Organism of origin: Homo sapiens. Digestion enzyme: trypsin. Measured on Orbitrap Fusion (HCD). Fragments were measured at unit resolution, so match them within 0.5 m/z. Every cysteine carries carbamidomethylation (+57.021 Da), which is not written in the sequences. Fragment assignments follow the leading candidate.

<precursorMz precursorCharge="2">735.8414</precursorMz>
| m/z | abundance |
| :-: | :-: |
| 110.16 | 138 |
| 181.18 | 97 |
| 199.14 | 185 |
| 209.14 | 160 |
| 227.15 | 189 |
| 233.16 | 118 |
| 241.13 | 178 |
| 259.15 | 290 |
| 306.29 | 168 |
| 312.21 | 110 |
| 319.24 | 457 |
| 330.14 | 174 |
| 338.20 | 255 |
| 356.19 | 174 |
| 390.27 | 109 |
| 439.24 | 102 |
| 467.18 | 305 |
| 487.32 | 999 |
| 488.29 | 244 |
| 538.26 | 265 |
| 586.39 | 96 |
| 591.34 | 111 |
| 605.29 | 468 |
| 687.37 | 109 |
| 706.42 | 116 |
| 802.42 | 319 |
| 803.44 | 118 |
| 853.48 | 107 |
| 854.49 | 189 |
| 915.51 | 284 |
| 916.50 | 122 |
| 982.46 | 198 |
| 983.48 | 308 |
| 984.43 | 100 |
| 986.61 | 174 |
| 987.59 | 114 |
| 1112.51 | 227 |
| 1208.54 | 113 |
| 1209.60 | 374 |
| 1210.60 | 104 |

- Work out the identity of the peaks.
  319.24 -> y2 +HY | 390.27 -> y3 +A | 487.32 -> y4 +P | 586.39 -> y5 +V | 687.37 -> y6 +T | 802.42 -> y7 +D | 915.51 -> y8 +L | 986.61 -> y9 +A | 227.15 -> b2 +EP | 356.19 -> b3 +E | 209.14 -> b2-H2O | 338.20 -> b3-H2O | 467.18 -> b4-H2O | 538.26 -> b5-H2O | 199.14 -> a2 | 110.16 -> imm(H) | 488.29 -> y4 iso1 | 803.44 -> y7 iso1 | 916.50 -> y8 iso1 | 987.59 -> y9 iso1

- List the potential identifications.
  EPEEALDTVPAHY
Certainty: 0.99
Runners-up: n/a

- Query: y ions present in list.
  y2, y3, y4, y5, y6, y7, y8 and y9.

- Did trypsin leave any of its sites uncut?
  Zero missed sites.